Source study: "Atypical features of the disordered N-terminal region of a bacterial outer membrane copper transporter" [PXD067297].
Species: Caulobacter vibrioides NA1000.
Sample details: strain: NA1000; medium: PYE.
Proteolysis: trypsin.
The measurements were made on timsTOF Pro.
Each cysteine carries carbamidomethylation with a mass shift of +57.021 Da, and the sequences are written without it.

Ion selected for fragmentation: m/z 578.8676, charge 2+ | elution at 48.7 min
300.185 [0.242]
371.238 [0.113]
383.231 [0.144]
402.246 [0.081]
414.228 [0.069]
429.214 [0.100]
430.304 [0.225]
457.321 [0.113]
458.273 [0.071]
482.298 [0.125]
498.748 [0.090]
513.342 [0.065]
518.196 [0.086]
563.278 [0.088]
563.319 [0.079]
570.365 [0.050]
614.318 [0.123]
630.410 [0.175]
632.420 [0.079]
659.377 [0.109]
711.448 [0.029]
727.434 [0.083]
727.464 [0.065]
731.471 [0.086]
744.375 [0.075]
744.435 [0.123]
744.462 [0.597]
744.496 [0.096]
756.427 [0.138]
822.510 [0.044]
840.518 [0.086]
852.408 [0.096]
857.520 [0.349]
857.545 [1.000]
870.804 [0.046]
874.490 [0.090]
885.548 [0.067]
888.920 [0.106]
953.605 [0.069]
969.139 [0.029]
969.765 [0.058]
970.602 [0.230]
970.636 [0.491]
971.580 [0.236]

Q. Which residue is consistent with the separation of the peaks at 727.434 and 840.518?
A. The separation is 113.084, consistent with leucine or isoleucine (L/I) at residue mass 113.084.

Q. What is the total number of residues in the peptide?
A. 11 residues.

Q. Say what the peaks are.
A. y4 = 430.304, y6 = 630.410, b7 = 727.434, y7 = 744.462, b8-H2O = 822.510, b8 = 840.518, y8 = 857.545, y9-NH3 = 953.605, y9 = 970.636

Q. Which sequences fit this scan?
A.
- SVLLNSIIGLK (99%)

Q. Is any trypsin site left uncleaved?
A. Missed sites: 0.

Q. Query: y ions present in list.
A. y4, y6, y7, y8 and y9.

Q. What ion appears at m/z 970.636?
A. m/z 970.636 is labelled y9, which refers to the last 9 residues (LLNSIIGLK), charge 1+.

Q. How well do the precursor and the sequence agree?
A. Since the calculated m/z is 578.8686, the error works out to -1.8 ppm.